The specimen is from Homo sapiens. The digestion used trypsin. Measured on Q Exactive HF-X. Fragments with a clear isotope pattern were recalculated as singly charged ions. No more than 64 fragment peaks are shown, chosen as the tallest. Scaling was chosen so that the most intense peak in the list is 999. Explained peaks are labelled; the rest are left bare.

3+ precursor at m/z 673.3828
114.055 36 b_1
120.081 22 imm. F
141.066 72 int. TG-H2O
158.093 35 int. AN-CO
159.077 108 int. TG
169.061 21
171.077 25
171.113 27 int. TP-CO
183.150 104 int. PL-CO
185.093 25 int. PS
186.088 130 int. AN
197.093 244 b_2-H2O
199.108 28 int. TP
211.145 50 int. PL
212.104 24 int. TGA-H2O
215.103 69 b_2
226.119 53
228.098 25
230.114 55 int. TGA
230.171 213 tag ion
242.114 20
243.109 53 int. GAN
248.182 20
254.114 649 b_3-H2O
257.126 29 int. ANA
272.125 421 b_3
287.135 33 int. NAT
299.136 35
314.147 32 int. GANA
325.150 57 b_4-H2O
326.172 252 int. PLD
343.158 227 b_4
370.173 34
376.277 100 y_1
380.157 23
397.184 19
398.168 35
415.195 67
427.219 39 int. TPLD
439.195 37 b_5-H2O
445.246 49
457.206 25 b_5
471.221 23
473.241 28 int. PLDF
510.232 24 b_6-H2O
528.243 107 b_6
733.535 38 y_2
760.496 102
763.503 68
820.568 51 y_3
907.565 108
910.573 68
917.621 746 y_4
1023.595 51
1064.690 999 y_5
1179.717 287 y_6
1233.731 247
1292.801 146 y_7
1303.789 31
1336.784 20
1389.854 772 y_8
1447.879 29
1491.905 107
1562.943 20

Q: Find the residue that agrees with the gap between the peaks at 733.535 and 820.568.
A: Spacing 87.033 -> serine (S), residue mass 87.032.

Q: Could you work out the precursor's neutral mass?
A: The m/z less the proton mass (1.00728), all multiplied by 3, is 2017.127 Da.

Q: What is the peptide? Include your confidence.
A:
1. (ac)-ATGANATPLDFPSK(tmt)K(tmt)	0.99